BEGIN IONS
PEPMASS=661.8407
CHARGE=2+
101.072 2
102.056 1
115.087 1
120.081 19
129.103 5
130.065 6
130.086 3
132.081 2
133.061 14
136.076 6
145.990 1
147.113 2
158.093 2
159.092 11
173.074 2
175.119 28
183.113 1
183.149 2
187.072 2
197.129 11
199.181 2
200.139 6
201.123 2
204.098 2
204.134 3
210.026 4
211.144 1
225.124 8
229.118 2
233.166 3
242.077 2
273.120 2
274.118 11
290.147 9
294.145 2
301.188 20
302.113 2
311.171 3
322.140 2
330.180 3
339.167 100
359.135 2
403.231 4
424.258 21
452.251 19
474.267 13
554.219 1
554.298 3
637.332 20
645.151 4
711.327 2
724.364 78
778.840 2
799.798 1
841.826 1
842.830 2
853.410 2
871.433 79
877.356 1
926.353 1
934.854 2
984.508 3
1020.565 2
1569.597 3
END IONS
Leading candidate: [Gln->pyro-Glu]-QLNLFSYAIDR - very strong
Chemical formula: C61H91N15O18
Calculated monoisotopic mass: 1321.6667 Da
Error: +0.1 ppm
Explained intensity: 75%
Protein match: Dynein heavy chain, putative (Tb11.02.0760, Q386I6)
Protein positions: 1277-1287
Protein's organism: Trypanosoma brucei
Precursor neutral mass: 1321.667 Da
Order taken from the database: Q1-L2
Marked peaks: imm(Q) (101.072) | imm(F) (120.081) | imm(Y) (136.076) | y1-NH3 (158.093) | y1 (175.119) | a2 (197.129) | internal ID-CO (201.123) | b2 (225.124) | internal ID (229.118) | y2-NH3 (273.120) | y2 (290.147) | a3 (311.171) | b3-NH3 (322.140) | b3 (339.167) | y3 (403.231) | a4 (424.258) | b4 (452.251) | y4 (474.267) | y5 (637.332) | y6 (724.364) | y7 (871.433) | y8 (984.508)

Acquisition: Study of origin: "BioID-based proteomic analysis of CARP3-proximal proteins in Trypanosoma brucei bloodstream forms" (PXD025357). The sample analysed here came from Trypanosoma brucei. Recorded for this sample: material: cells; time: bloodstream form. Enzyme used for proteolysis: trypsin. The instrument used was Q Exactive. Where isotope peaks gave a fragment's charge, it was converted to its singly charged m/z.